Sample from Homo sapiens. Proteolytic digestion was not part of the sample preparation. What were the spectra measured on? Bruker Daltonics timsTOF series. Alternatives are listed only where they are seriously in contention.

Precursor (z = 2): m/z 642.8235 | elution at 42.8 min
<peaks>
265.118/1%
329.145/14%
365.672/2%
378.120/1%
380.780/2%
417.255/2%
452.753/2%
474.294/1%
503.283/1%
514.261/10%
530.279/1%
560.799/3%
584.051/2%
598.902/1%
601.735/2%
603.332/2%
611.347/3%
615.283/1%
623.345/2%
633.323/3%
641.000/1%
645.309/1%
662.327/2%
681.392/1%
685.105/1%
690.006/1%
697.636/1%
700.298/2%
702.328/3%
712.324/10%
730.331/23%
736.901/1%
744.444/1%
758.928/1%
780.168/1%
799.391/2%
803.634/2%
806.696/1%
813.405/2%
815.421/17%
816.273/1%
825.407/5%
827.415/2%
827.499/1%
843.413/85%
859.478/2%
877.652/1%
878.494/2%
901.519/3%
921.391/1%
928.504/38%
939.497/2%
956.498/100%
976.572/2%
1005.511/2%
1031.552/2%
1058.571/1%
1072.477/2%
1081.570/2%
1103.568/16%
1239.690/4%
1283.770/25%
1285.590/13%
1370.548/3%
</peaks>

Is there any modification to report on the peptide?
No, none to report.

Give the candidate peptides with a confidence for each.
REIDESLIFY
Match confidence: very strong

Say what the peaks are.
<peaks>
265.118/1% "?"
329.145/14% "y2"
365.672/2% "b6^2+"
378.120/1% "?"
380.780/2% "?"
417.255/2% "?"
452.753/2% "?"
474.294/1% "?"
503.283/1% "?"
514.261/10% "b4"
530.279/1% "?"
560.799/3% "?"
584.051/2% "?"
598.902/1% "?"
601.735/2% "?"
603.332/2% "?"
611.347/3% "?"
615.283/1% "?"
623.345/2% "?"
633.323/3% "?"
641.000/1% "?"
645.309/1% "?"
662.327/2% "?"
681.392/1% "?"
685.105/1% "?"
690.006/1% "?"
697.636/1% "?"
700.298/2% "?"
702.328/3% "a6"
712.324/10% "b6-H2O"
730.331/23% "b6"
736.901/1% "?"
744.444/1% "?"
758.928/1% "?"
780.168/1% "?"
799.391/2% "?"
803.634/2% "?"
806.696/1% "?"
813.405/2% "?"
815.421/17% "a7"
816.273/1% "?"
825.407/5% "b7-H2O"
827.415/2% "?"
827.499/1% "?"
843.413/85% "b7"
859.478/2% "?"
877.652/1% "?"
878.494/2% "?"
901.519/3% "?"
921.391/1% "?"
928.504/38% "a8"
939.497/2% "?"
956.498/100% "b8"
976.572/2% "?"
1005.511/2% "?"
1031.552/2% "?"
1058.571/1% "?"
1072.477/2% "?"
1081.570/2% "?"
1103.568/16% "b9"
1239.690/4% "?"
1283.770/25% "?"
1285.590/13% "?"
1370.548/3% "?"
</peaks>